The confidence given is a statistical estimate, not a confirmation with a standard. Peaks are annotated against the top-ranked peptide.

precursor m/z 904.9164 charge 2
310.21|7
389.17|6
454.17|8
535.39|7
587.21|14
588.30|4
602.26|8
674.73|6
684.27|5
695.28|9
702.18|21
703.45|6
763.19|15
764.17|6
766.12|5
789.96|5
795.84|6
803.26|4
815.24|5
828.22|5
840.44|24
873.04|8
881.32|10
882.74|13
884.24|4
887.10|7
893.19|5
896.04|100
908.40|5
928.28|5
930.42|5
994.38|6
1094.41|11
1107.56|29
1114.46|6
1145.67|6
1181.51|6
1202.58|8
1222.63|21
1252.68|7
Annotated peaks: y5 = 535.39, y6 +C[Carbamidomethyl] = 695.28, y7 +W = 881.32, y8 +L = 994.38, y9 +L = 1107.56, y10 +D = 1222.63, y14++ = 840.44, b5 = 587.21, b6 +D = 702.18, b7 +L = 815.24, b8 +L = 928.28, b9 +W = 1114.46, b4-H2O = 454.17, b6-H2O = 684.27, parent-H2O++ = 896.04, b5 isotope = 588.30
Top candidate: EGREDDLLWC[Carbamidomethyl]ATTSR
Confidence in the match: near certain
Other contenders: none found
Chemical formula: C74H117N23O28S
Intensity explained: 63%
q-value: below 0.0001
Source protein: Secretory phospholipase A2 receptor (PLA2R1, Q13018)
Residues: 195-209
Taxon: Homo sapiens
Measured neutral mass: 1807.818 Da
Order not shown by the fragments: G2-D5, A11-R15

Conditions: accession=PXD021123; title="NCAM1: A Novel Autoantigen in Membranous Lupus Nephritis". Organism: Homo sapiens. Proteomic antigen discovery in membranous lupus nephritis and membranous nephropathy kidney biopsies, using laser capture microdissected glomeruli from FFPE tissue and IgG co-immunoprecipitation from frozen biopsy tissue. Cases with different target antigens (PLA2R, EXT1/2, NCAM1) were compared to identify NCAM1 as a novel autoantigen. The digesting enzyme was trypsin. Instrument: Orbitrap Fusion Lumos. Fragment m/z values are accurate only to about 0.5.